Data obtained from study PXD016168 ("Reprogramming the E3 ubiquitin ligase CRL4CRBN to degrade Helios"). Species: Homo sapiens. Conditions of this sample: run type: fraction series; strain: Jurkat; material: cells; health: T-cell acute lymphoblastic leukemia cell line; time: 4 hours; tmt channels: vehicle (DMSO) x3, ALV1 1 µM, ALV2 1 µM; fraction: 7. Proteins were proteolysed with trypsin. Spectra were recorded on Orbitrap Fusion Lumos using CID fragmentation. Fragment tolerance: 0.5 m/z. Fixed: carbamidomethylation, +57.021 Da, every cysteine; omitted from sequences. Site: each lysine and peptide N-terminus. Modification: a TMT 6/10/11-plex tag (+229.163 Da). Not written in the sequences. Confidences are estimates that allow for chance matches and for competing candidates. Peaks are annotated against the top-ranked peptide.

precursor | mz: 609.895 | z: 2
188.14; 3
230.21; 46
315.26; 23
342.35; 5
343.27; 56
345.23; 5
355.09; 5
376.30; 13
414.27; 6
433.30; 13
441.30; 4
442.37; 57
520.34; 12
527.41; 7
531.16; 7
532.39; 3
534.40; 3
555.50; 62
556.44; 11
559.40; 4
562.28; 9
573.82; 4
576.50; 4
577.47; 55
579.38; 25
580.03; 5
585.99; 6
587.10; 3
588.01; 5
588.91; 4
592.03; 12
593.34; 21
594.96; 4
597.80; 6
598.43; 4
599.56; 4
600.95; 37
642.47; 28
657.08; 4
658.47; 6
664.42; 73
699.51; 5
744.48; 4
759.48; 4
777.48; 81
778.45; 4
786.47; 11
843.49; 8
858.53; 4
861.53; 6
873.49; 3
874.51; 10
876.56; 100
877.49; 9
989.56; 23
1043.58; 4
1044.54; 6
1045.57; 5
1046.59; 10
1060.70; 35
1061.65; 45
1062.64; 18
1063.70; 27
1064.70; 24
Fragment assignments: y7 = 876.56, y6 = 777.48, y5 = 664.42, b3 = 555.50, b2 = 442.37, b1 = 343.27, y4 = 577.47, parent-H2O 2+ = 600.95, b4 = 642.47, a1 = 315.26, y2 = 433.30, y1 = 376.30, y3 = 520.34, b3 isotope = 556.44, b6 = 786.47, y7 isotope = 877.49, b7 = 843.49, a3 = 527.41, a2 = 414.27, b5 = 699.51, y7-H2O = 858.53, y6-H2O = 759.48, y6 isotope = 778.45, y4-H2O = 559.40
Top hit: IVLSGSGK, probability 99%
Modifications: only the fixed ones; Formula: C49[13C]8H101N11[15N]2O15; Explained intensity: 62%; Backbone bonds with an ion: 7 of 7; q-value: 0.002; Protein match: U4/U6.U5 tri-snRNP-associated protein 1 (SART1, O43290); Taxon: Homo sapiens; Neutral mass: 1217.775 Da; Specificity: one end was not made by the enzyme; Stretches of unproven order: none